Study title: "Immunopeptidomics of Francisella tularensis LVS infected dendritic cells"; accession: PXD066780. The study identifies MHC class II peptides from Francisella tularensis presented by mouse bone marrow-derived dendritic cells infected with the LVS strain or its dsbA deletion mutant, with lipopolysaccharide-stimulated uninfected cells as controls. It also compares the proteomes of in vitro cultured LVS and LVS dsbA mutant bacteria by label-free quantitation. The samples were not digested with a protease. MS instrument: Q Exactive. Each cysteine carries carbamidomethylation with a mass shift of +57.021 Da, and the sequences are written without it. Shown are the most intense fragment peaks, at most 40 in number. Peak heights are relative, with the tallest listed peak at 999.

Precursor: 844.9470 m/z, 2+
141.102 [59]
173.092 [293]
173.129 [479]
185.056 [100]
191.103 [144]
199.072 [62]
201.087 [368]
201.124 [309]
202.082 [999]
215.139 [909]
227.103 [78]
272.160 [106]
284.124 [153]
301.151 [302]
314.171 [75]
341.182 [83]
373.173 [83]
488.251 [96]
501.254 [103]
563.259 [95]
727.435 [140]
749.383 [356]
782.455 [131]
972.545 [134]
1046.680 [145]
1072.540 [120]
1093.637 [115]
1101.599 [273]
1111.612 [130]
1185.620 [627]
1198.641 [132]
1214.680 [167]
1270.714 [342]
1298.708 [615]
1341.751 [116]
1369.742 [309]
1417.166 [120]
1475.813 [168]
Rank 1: SNVSSLEGARALIAEAT
How sure: confident
Monoisotopic mass: 1687.8741 Da
Mass error: +3.2 ppm
Share of listed intensity explained: 68%
Cleavages seen: 11 of 16
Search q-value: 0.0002
Protein's organism: Mus musculus
Precursor neutral mass: 1687.879 Da
Peak assignments: 173.092 = y2-H2O, 173.129 = internal-SL-CO, 185.056 = b2-NH3, 191.103 = y2, 201.087 = internal-AE, 201.124 = internal-SL, 202.082 = b2, 284.124 = b3-NH3, 301.151 = b3, 314.171 = internal-IAE, 373.173 = y4-H2O, 501.254 = b10(2+), 972.545 = y10, 1072.540 = b11, 1101.599 = y11, 1185.620 = b12, 1214.680 = y12, 1270.714 = a13, 1298.708 = b13, 1341.751 = a14, 1369.742 = b14